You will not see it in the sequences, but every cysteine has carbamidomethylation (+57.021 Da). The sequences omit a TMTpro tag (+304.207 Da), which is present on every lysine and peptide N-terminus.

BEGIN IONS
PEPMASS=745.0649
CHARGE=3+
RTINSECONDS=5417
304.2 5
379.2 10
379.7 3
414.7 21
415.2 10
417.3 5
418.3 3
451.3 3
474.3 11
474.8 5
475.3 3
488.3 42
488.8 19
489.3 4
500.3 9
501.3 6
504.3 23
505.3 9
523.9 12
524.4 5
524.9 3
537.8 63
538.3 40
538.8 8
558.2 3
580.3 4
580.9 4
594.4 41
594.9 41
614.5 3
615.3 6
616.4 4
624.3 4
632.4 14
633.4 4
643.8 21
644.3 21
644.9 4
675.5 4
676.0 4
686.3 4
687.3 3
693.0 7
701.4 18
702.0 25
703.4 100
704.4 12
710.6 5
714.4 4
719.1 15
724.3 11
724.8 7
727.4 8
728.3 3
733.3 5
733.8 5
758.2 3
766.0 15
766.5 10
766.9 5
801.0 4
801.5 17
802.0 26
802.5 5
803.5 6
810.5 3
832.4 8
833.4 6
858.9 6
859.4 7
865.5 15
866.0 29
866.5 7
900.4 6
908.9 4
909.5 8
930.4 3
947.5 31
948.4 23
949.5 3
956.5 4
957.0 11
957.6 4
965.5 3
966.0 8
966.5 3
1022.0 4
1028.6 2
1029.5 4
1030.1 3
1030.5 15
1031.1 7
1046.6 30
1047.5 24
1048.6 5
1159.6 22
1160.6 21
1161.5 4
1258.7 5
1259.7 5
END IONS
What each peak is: 703.4 [y6+] | 537.8 [b7++] | 488.3 [b6++] | 594.4 [b8++] | 947.5 [y8+] | 1046.6 [y9+] | 866.0 [b13++] | 1047.5 [y9+ isotope] | 948.4 [y8+ isotope] | 504.3 [y4+] | 1159.6 [y10+] | 643.8 [b9++] | 1160.6 [y10+ isotope] | 414.7 [b5++] | 701.4 [b10++] | 801.5 [b12++] | 766.0 [b11++] | 1030.5 [b16++] | 632.4 [y5+] | 704.4 [y6+ isotope] | 523.9 [y9++] | 474.3 [y8++] | 379.2 [b4++] | 832.4 [y7+] | 304.2 [y2+] | 417.3 [y3+] | 1258.7 [y11+] | 580.3 [y10++] | 957.6 [b6-H2O+] | 633.4 [y5+ isotope] | 810.5 [b5-H2O+]
Proposed peptide: SLHDAFVIVDEAQSLER
Match confidence: 99%
Other possibilities: none
Formula: C92[13C]7H158N24[15N]2O32; Theoretical neutral mass: 2232.1711 Da; Precursor error: +0.8 ppm; Bonds covered: 13 of 16; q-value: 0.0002; Neutral mass: 2232.173 Da; Order not shown by the fragments: S1-D4

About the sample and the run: The sample was obtained from Streptomyces formicae. Recorded for this sample: material: whole-cell biomass; medium: SFM agar; time: 5 days growth. For digestion, trypsin was used. Precursors were fragmented using CID; instrument: Orbitrap Eclipse. Fragment masses are of low resolution, good to about 0.5 m/z.